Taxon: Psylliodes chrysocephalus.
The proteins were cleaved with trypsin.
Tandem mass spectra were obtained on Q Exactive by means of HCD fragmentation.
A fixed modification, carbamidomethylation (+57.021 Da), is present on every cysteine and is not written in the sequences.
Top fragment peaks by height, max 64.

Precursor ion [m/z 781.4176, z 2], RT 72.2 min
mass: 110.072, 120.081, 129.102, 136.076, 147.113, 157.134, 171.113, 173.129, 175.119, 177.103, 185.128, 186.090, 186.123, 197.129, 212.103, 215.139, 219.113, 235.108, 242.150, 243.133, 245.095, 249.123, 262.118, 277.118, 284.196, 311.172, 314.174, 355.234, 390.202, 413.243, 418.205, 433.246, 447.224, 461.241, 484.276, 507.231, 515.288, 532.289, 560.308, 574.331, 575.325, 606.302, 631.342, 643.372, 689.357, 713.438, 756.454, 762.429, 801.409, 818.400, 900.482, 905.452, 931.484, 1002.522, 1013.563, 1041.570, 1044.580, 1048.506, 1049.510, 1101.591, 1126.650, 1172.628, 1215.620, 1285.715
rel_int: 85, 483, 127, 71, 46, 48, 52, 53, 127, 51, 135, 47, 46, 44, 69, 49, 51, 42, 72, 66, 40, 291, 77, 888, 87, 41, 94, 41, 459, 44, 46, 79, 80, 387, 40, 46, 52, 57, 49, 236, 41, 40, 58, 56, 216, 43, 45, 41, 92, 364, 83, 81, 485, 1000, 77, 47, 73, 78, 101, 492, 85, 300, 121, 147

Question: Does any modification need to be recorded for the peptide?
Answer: No reportable modification.

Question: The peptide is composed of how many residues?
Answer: It has 14 residues.

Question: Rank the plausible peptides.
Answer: FELAVALEDLNTAR (confidence 99%)

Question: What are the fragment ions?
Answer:
mz,ion
175.119,y1
574.331,y5
689.357,y6
818.400,y7
931.484,y8
1002.522,y9
1172.628,y11
1285.715,y12
277.118,b2
390.202,b3
461.241,b4
560.308,b5
631.342,b6
1101.591,b10
1215.620,b11
249.123,a2
433.246,a4
157.134,int(LA-CO)
171.113,int(AV)
185.128,int(LA)
215.139,int(EL-CO)
242.150,int(AVA)
243.133,int(EL)
284.196,int(LAV)
314.174,int(ELA)
355.234,int(LAVA)
120.081,imm(F)

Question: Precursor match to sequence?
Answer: With a calculated m/z of 781.4147, the error comes to +3.8 ppm.

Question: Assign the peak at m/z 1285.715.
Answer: The peak at m/z 1285.715 comes from y12, that is, the last 12 residues (LAVALEDLNTAR), charge 1+.

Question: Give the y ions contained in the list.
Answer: y1, y5, y6, y7, y8, y9, y11 and y12.